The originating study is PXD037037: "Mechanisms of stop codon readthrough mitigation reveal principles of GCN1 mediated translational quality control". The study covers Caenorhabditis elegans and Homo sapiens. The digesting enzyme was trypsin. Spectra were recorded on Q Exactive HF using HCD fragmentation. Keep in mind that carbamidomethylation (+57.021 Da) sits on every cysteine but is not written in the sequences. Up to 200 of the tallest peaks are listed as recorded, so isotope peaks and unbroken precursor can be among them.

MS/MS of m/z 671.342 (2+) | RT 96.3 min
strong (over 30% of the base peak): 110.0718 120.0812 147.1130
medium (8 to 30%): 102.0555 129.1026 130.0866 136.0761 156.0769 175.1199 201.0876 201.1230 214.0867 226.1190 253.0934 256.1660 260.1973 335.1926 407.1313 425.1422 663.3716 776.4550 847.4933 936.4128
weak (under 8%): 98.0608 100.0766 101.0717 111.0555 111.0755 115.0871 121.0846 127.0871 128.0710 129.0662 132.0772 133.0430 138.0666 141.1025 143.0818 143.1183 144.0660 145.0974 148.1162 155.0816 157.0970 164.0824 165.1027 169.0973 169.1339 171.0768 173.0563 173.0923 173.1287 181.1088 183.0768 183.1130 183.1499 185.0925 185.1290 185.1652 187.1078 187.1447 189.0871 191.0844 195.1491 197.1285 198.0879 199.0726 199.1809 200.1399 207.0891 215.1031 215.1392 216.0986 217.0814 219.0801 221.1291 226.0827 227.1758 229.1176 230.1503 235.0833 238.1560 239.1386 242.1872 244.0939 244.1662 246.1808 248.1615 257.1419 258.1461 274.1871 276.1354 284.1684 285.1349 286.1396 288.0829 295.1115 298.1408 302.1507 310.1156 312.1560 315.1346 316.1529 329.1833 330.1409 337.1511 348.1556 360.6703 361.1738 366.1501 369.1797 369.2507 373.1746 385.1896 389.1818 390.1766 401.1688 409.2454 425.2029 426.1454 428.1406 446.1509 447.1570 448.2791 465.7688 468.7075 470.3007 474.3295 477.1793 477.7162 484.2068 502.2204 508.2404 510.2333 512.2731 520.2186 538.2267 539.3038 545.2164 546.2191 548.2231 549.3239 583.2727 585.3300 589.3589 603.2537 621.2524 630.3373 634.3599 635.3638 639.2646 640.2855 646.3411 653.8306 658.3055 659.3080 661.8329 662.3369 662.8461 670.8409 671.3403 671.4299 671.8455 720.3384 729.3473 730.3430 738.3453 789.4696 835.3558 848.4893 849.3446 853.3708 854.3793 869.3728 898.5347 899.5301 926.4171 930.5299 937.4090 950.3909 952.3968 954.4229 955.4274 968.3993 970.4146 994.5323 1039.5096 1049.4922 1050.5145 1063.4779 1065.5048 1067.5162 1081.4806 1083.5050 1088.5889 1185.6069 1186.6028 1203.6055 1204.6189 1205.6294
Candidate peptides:
- EAFM[Oxidation]ALNTLSTK, probability 0.99
Explained intensity: 27%
Backbone bonds with an ion: 10 of 11
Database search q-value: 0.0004
Observed mass: 1340.669 Da
Order not shown by the fragments: E1-A2
Annotated peaks:
ion	m/z
y1	147.1130
immonium F	120.0812
y1-H2O	129.1026
y1-NH3	130.0866
y8	847.4933
b2	201.0876
y3	335.1926
y7	776.4550
a1	102.0555
y6	663.3716
b4-H2O	477.1793
prec²⁺ M+1	671.8455
a2	173.0923
b3-H2O	330.1409
prec²⁺	671.3403
y2	248.1615
b2-H2O	183.0768
y9	994.5323
y5	549.3239
y9-CH4SO	930.5299
y8 M+1	848.4893
int(AFM[Oxidation])	366.1501
b3	348.1556
y4	448.2791
int(LNT)	329.1833
b5-H2O	548.2231
y1 M+1	148.1162
y2-H2O	230.1503
immonium F M+1	121.0846
y6-NH3	646.3411